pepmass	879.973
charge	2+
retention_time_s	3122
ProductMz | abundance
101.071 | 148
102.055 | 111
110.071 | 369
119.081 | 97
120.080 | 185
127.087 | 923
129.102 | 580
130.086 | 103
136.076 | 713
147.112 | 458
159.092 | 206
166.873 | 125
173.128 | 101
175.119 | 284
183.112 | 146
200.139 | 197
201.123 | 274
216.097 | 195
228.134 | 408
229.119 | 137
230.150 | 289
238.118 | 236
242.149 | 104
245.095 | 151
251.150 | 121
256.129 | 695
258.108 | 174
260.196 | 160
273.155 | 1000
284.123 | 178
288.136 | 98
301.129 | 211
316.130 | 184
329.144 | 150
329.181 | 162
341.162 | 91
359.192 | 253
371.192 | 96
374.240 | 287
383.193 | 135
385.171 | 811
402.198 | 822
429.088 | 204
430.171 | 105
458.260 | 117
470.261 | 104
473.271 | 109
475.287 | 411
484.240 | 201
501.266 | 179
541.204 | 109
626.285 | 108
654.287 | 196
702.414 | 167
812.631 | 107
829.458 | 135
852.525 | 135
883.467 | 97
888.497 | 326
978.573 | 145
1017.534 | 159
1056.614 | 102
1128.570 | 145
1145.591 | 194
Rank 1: (carb)-TKEVIQEWNLTNIK, 0.98
Mods: carbamylation on the N-terminus; Molecular formula: C78H127N21O25; Calculated mass: 1757.9312 Da; Matched intensity: 63%; Cleavages seen: 11 of 13; Protein match: Talin-1 (TLN1, Q9Y490); Position in protein: 344-357; Stretches of unproven order: T1-K2, N9-L10
Assigned peaks:
- Q immonium, 101.071
- E immonium, 102.055
- y1-H2O, 129.102
- y1-NH3, 130.086
- y1, 147.112
- W immonium, 159.092
- int. NL-CO, 200.139
- int. EV-CO, 201.123
- int. TN, 216.097
- int. NL, 228.134
- int. EV, 229.119
- int. IQ, 242.149
- b2-NH3, 256.129
- int. QE, 258.108
- y2, 260.196
- b2, 273.155
- int. EW-CO, 288.136
- int. WN, 301.129
- int. EW, 316.130
- int. NLT, 329.181
- int. IQE, 371.192
- y3, 374.240
- b3-NH3, 385.171
- b3, 402.198
- int. EWN, 430.171
- y4-NH3, 458.260
- int. EVIQ, 470.261
- a4, 473.271
- y4, 475.287
- b4-NH3, 484.240
- b4, 501.266
- y6, 702.414
- y7, 888.497
- y8, 1017.534
- y9-NH3, 1128.570
- y9, 1145.591

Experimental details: The biological source of the sample is Homo sapiens. Sample details: clinical group: histologically normal; time: adult; material: platelets; extract: SDS-PAGE gel protein fractionation; method: gel fractionation, LTQ Orbitrap Velos; fraction: 36. Proteolysis: trypsin. Fragmentation by HCD.